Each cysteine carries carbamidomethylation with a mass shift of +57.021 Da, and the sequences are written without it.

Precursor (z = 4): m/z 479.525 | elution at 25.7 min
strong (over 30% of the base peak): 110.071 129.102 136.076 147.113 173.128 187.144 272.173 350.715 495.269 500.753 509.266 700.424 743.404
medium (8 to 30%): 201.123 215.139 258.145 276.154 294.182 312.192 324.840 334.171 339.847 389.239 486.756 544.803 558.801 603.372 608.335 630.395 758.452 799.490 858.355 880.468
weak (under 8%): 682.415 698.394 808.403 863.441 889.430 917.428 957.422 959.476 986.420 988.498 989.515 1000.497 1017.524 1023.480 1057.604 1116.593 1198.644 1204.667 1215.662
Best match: KKFGQYAGHVVPTILEK
Assignment confidence: 99%
Close rivals: none found
Modifications: none | Bonds covered: 9 of 16 | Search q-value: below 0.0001 | Protein: Cytoskeleton-associated protein 5 (CKAP5, Q14008) | Position in protein: 353-369 | Species: Homo sapiens | Neutral mass: 1914.071 Da | Order not fixed by the main ion series: F3-G8, T13-I14
Marked peaks: 110.07: immonium H; 129.10: b2²⁺; 136.08: immonium Y; 147.11: y1; 187.14: internal TI-CO; 215.14: internal TI; 258.15: y2-H2O; 276.15: y2; 294.18: internal PTI-H2O; 312.19: internal PTI; 339.85: b9³⁺; 350.72: y6²⁺; 389.24: y3; 500.75: b9-NH3²⁺; 509.27: b9²⁺; 558.80: b10²⁺; 603.37: y5; 608.34: b11²⁺; 682.42: y6-H2O; 700.42: y6; 799.49: y7; 863.44: b8-NH3; 880.47: b8; 1000.50: b9-NH3; 1017.52: b9; 1116.59: b10; 1198.64: b11-NH3; 1215.66: b11

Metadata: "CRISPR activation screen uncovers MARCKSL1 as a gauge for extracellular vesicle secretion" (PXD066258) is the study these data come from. The sample under study is from Homo sapiens. The protease here was trypsin. Fragmentation = HCD.